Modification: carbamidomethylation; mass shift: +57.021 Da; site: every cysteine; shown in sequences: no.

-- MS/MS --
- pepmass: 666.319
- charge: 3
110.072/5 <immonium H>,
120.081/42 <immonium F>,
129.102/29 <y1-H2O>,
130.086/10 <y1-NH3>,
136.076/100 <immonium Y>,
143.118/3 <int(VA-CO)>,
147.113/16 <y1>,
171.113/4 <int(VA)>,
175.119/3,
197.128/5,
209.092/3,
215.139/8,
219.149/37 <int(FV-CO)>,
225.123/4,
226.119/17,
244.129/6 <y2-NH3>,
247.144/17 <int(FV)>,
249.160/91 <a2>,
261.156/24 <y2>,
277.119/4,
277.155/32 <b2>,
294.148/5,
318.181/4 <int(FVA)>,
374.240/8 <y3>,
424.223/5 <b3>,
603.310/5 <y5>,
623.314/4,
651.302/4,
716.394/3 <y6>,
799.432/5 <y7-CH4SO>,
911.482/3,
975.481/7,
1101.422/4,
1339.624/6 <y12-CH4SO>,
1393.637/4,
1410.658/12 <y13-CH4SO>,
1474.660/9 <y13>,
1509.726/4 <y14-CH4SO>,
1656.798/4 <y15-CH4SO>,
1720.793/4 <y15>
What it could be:
- YIFVASDSNHM(ox)INDLNK [0.99]
PTMs: oxidation on M11; Monoisotopic mass: 1995.9360 Da; Intensity explained: 86%; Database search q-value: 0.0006; Source protein: GDP-fucose protein O-fucosyltransferase 1 (SFRICE_003710, A0A2H1WR48); Position in protein: 293-309; Order not shown by the fragments: Y1-I2, A5-M11, N13-D14

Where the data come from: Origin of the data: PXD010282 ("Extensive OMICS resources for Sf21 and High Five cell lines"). Organisms in this study: Spodoptera frugiperda and Trichoplusia ni. Recorded for this sample: strain: Sf21; material: cells; extract: tryptic peptides, high pH reversed-phase prefractionated; method: MaxQuant Andromeda peak list, HCD FTMS. Protease: trypsin. Fragment m/z values are singly charged equivalents where a charge could be assigned, and as recorded otherwise.